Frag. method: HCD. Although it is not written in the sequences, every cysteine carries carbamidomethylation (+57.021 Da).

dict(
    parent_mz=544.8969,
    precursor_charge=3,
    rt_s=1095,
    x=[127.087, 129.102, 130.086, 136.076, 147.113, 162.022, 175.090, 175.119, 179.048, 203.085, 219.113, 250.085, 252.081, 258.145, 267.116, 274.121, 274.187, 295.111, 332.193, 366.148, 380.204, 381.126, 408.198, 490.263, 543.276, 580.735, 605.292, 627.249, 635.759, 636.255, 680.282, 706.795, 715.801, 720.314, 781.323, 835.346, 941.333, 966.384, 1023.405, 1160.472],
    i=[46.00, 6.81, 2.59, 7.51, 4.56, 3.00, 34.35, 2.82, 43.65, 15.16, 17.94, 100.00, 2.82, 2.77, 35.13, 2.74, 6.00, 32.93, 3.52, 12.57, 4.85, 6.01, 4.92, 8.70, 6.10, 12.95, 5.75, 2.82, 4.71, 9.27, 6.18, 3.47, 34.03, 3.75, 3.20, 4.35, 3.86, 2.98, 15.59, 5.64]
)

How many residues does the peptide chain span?
Residue count: 16.

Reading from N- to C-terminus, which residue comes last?
Lysine, K.

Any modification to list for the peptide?
No reportable modification.

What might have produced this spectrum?
AMAAQHGMDDDGTGQK [0.99]

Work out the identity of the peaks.
129.102 = y1-H2O | 130.086 = y1-NH3 | 147.113 = y1 | 175.090 = a2 | 203.085 = b2 | 258.145 = y2-NH3 | 274.121 = b3 | 332.193 = y3 | 408.198 = int. AAQH | 490.263 = y5 | 580.735 = y11^2 | 605.292 = y6 | 635.759 = y12-H2O^2 | 636.255 = y12-NH3^2 | 680.282 = y13^2 | 706.795 = y14-H2O^2 | 715.801 = y14^2 | 720.314 = y7 | 781.323 = y15^2 | 835.346 = y8 | 966.384 = y9 | 1023.405 = y10 | 1160.472 = y11

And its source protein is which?
Gelsolin (GSN, P06396), residues 432 to 447.

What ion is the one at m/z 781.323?
m/z 781.323 is labelled y15^2, which refers to the last 15 residues (MAAQHGMDDDGTGQK), charge 2+.

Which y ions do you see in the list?
y1, y3, y5, y6, y7, y8, y9, y10, y11, y13, y14 and y15.